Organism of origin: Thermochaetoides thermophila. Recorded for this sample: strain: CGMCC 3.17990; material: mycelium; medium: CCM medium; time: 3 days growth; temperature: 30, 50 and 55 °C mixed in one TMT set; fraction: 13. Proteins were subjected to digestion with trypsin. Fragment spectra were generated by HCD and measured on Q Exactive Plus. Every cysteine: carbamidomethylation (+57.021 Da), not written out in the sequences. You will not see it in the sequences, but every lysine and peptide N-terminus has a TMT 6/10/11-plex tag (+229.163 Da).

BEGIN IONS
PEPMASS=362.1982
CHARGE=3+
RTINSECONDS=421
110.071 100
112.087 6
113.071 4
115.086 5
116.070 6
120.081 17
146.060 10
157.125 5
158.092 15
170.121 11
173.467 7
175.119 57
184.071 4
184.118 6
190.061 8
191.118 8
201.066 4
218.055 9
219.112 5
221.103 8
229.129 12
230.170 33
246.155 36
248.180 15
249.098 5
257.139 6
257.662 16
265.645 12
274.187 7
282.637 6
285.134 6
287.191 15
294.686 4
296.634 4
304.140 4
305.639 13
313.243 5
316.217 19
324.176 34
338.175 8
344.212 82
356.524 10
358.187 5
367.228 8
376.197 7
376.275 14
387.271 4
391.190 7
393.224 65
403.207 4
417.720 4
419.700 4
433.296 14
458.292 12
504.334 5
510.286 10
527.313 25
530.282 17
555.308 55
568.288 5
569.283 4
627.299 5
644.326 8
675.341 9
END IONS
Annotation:
| m/z | ion |
|---|---|
| 175.119 | y1 +R |
| 246.155 | y2 +A |
| 393.224 | y3 +F |
| 530.282 | y4 +H |
| 265.645 | y4^2 |
| 644.326 | y5 +N |
| 287.191 | b1 +G |
| 344.212 | b2 +G |
| 555.308 | b4 +PN |
| 158.092 | y1-NH3 |
| 229.129 | y2-NH3 |
| 376.197 | y3-NH3 |
| 627.299 | y5-NH3 |
| 391.190 | y7-NH3^2 |
| 675.341 | b5-NH3 |
| 338.175 | b5-NH3^2 |
| 316.217 | a2 |
| 527.313 | a4 |
| 356.524 | prec-NH3^3 |
| 191.118 | internal FA-CO |
| 219.112 | internal FA |
| 257.139 | internal HF-CO |
| 285.134 | internal HF |
| 110.071 | immonium H |
| 112.087 | immonium R-NH3 |
| 120.081 | immonium F |
| 230.170 | intact tag |
Leading candidate: GGPNHFAR, 99%
PTMs: only the fixed ones
Chemical formula: C45[13C]4H74N15[15N]O12
Error: -4.5 ppm
Intensity explained: 69%
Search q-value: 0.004
From protein: CCHC-type domain-containing protein (CTHT_0047210, G0S9U5)
Residues: 88-95
Precursor neutral mass: 1083.573 Da
Specificity: one end was not made by the enzyme
Residues the ladder does not order: none